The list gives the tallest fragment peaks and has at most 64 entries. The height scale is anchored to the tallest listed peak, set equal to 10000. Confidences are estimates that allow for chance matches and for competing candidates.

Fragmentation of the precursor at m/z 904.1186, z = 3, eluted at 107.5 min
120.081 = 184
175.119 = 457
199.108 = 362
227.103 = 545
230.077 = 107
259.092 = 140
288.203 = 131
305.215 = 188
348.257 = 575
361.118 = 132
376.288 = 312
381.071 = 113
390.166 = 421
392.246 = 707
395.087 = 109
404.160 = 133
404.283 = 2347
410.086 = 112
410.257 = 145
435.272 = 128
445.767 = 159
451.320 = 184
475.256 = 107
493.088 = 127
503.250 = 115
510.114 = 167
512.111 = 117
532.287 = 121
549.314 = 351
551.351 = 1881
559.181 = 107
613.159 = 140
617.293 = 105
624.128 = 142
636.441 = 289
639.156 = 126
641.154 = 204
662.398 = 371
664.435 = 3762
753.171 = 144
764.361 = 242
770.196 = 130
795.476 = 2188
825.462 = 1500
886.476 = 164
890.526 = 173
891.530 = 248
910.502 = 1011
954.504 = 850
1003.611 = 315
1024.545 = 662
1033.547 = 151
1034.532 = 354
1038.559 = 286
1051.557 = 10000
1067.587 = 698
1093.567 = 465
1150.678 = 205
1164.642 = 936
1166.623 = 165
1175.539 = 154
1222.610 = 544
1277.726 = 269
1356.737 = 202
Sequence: (tmtpro)-VFIMDNC(triox)EELIPEYLNFIR, fairly high
Modifications: a TMTpro tag on the N-terminus and trioxidation on C7; Error: -0.6 ppm; Intensity explained: 83%; Bonds covered: 17 of 18; Residues the ladder does not order: none
Assigned peaks: y8 (1051.557); b3 (664.435); b1 (404.283); b4 (795.476); b2 (551.351); y6 (825.462); b5 (910.502); y9 (1164.642); y7 (954.504); b6 (1024.545); int. PE (227.103); y1 (175.119); int. PEY (390.166); y5 (662.398); int. PE-CO (199.108); y8-NH3 (1034.532); y4 (549.314); a1 (376.288); a3 (636.441); y10 (1277.726); int. PEYLNF (764.361); whole tag (305.215); imm. F (120.081); int. DNC(triox)E (510.114); b7 (1175.539); y8-H2O (1033.547); int. EE (259.092); int. MDN (361.118); y2 (288.203); y3 (435.272); y4-NH3 (532.287); int. MDNC(triox) (512.111); int. IPEY (503.250); int. DNC(triox) (381.071); int. C(triox)EE (410.086); int. NC(triox)E (395.087); int. DN (230.077); int. PEYLN (617.293)

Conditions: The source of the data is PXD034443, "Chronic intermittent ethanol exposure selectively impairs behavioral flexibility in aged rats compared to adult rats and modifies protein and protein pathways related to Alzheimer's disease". This sample is of Rattus norvegicus origin. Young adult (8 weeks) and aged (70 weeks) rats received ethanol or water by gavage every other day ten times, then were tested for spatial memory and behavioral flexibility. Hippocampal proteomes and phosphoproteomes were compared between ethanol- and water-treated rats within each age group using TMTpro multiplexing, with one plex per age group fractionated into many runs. Conditions of this sample: material: hippocampus; time: aged (70 weeks old at start); tmt mix: ethanol gavage and water gavage rats; fraction: 3. Proteins were digested with trypsin. Data acquired on Q Exactive HF.